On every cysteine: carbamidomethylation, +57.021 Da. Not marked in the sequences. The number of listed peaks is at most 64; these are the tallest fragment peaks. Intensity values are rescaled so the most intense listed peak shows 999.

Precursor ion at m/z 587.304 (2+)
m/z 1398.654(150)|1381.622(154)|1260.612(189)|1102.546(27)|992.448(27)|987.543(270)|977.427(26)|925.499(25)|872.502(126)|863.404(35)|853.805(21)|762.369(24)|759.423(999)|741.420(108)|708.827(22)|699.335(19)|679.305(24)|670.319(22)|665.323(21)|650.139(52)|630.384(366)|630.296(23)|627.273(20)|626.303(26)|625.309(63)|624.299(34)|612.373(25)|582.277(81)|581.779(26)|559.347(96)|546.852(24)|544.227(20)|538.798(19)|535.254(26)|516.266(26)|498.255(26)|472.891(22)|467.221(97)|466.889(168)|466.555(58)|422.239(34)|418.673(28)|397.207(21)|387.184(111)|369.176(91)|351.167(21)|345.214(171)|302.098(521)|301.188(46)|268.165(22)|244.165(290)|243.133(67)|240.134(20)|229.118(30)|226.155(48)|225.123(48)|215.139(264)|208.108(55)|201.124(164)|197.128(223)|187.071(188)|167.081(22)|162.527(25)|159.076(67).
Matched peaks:
244.165 y(2) +PK
345.214 y(3) +T
559.347 y(5) +TI
630.384 y(6) +A
759.423 y(7) +E
872.502 y(8) +I
987.543 y(9) +D
1102.546 y(10) +D
187.071 b(2) +AD
302.098 b(3) +D
544.227 b(5) +IE
226.155 y(2)-H2O
612.373 y(6)-H2O
741.420 y(7)-H2O
159.076 a(2)
197.128 internal-TI-H2O
201.124 internal-DI-CO
215.139 internal-TI
225.123 internal-IE-H2O
229.118 internal-DI
243.133 internal-IE
Rank 1: ADDIEATITPK (confidence 0.99)
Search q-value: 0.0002 | Neutral mass: 1172.593 Da

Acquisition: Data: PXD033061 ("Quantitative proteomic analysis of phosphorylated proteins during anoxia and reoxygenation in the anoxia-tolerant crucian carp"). This one is from Carassius carassius. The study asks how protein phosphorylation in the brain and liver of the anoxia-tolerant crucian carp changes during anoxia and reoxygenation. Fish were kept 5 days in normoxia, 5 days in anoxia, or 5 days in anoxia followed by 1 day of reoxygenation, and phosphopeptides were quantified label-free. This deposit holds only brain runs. The sample: material: brain; extract: phosphopeptides (TiO2 enrichment). The peptides come from proteins digested with trypsin. Spectra were acquired on Q Exactive.